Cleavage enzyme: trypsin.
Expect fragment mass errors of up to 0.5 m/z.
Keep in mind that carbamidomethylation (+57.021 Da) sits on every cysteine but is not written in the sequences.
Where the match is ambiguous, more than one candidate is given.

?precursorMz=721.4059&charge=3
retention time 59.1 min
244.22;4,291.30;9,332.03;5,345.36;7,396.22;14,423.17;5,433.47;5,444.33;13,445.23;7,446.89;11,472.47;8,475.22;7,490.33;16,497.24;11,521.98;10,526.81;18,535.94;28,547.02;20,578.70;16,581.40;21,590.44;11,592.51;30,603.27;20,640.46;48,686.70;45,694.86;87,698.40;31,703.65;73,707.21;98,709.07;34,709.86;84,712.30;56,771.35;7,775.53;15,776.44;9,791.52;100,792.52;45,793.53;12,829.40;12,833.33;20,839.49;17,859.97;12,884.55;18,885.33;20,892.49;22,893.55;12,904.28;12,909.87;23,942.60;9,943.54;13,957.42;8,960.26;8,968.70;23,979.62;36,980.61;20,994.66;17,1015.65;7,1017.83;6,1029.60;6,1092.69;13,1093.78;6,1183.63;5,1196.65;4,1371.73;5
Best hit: GADTNVRDKLLSTPLHVAVR [99%]
Modified residues: none
Monoisotopic mass: 2161.1967 Da
Mass error: -0.4 ppm
Intensity explained: 47%
Assignments:
* 345.36 = y3
* 444.33 = y4
* 581.40 = y5
* 291.30 = y5^2
* 791.52 = y7
* 396.22 = y7^2
* 892.49 = y8
* 446.89 = y8^2
* 979.62 = y9
* 1092.69 = y10
* 547.02 = y10^2
* 603.27 = y11^2
* 960.26 = y17^2
* 640.46 = y17^3
* 1017.83 = y18^2
* 244.22 = b3
* 829.40 = b8
* 957.42 = b9
* 1183.63 = b11
* 592.51 = b11^2
* 1371.73 = b13
* 686.70 = b13^2
* 859.97 = b16^2
* 994.66 = b19^2
* 526.81 = b10-H2O^2
* 490.33 = y9^2 or b14^3
* 535.94 = b10^2 or y14^3
* 909.87 = y16^2 or b17^2
* 792.52 = y7 13C
* 893.55 = y8 13C
* 980.61 = y9 13C
* 1093.78 = y10 13C